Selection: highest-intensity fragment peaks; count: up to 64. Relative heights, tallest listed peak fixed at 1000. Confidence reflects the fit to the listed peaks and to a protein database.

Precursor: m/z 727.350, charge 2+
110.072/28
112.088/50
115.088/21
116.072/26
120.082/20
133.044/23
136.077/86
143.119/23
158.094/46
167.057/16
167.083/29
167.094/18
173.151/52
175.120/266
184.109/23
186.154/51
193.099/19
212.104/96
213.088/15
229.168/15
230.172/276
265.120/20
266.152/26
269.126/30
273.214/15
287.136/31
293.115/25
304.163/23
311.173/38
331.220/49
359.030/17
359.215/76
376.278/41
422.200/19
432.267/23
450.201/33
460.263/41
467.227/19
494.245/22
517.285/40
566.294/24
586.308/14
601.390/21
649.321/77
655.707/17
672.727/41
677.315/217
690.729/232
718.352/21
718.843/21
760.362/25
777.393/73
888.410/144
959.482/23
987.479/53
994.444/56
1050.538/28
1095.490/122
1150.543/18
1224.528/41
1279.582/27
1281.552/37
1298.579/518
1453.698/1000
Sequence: (tmt)-ETGC(cam)PNVYER, high, 99%
Elemental formula: C58[13C]4H97N16[15N]O21S
Bonds covered: 8 of 9
Protein match: Class I SAM-dependent rRNA methyltransferase (asmT, Q0KEW6)
Precursor neutral mass: 1452.685 Da
Residues the ladder does not order: P5-N6
Fragment annotation: 112.088: R-NH3 immonium | 133.044: C(cam) immonium | 136.077: Y immonium | 158.094: y1-NH3+ | 175.120: y1+ | 230.172: cleaved tag | 287.136: y2-NH3+ | 304.163: y2+ | 311.173: int. PNV | 331.220: a1+ | 359.215: b1+ | 432.267: a2+ | 450.201: y3-NH3+ | 460.263: b2+ | 467.227: y3+ | 517.285: b3+ | 566.294: y4+ | 649.321: a4+ | 677.315: b4+ | 718.352: precursor-H2O++ | 718.843: precursor-NH3++ | 760.362: y6-NH3+ | 777.393: y6+ | 888.410: b6+ | 959.482: a7+ | 987.479: b7+ | 994.444: y8+ | 1095.490: y9+ | 1150.543: b8+ | 1279.582: b9+ | 1453.698: precursor+

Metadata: The biological source of the sample is Cupriavidus necator H16. Sample conditions: strain: H16; material: cells. The sample was digested using trypsin. Source instrument: Q Exactive. Fragment peaks have been charge-reduced to 1+ wherever their charge could be determined.